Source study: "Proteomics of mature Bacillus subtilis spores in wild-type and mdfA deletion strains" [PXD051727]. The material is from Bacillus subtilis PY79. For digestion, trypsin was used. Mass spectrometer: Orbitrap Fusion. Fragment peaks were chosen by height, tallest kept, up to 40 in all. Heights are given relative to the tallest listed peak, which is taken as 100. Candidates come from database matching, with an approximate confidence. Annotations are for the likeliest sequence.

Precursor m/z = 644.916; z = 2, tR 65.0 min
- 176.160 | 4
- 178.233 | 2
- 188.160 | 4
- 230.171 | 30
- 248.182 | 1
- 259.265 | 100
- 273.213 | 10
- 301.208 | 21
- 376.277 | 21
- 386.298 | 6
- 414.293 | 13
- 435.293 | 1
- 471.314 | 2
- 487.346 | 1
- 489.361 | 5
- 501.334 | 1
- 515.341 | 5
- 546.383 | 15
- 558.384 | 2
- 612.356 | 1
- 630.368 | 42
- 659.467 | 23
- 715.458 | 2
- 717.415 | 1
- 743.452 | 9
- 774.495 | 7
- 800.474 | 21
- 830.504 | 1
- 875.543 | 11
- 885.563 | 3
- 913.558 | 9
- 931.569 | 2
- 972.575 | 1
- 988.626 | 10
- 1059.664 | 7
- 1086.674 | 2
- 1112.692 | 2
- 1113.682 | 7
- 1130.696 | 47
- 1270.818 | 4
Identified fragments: {"376.277": "y1 +K(tmt)", "489.361": "y2 +I", "546.383": "y3 +G", "659.467": "y4 +L", "774.495": "y5 +D", "875.543": "y6 +T", "988.626": "y7 +L", "301.208": "b1 +(tmt)-A", "414.293": "b2 +L", "515.341": "b3 +T", "630.368": "b4 +D", "743.452": "b5 +L", "800.474": "b6 +G", "913.558": "b7 +I", "612.356": "b4-H2O", "273.213": "a1", "386.298": "a2", "487.346": "a3", "715.458": "a5", "885.563": "a7", "230.171": "tag ion"}
Top candidate: (tmt)-ALTDLGIK(tmt)
Confidence: 0.99
PTMs: a TMT 6/10/11-plex tag on the N-terminus and a TMT 6/10/11-plex tag on K8
Formula: C53[13C]8H107N11[15N]2O16
Intensity explained: 58%
Cleavages seen: 7 of 7
Source protein: Transaldolase (tal, P19669)
Residues: 97-104
Species: Bacillus subtilis